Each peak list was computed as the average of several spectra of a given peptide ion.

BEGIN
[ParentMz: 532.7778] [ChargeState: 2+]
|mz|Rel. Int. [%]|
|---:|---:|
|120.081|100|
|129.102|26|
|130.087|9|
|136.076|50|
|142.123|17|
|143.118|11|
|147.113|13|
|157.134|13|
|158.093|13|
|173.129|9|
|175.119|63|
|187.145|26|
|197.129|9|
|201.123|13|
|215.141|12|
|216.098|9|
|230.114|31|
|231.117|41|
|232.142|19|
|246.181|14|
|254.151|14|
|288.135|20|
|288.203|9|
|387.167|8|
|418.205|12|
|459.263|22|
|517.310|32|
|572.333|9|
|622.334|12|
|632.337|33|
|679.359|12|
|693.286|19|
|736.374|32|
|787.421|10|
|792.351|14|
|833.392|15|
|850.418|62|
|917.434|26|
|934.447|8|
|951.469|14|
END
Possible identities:
1. LTNGGYNIGR, probability 0.99
Mods: none | Elemental formula: C45H73N15O15 | Explained intensity: 41% | Bond coverage: 8 of 9 | Source protein: Phosphopentomutase (deoB, P0A6K6) | Location: 201-210 | Stretches of unproven order: N7-I8
Assigned peaks:
136.076 Y immonium
158.093 y1-17
175.119 y1
187.145 a2
197.129 b2-18
215.141 b2
216.098 int TN
232.142 y2
459.263 y4
622.334 y5
679.359 y6
736.374 y7
850.418 y8
934.447 y9-17
951.469 y9

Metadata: This one is from Escherichia coli. Ions fragmented via HCD.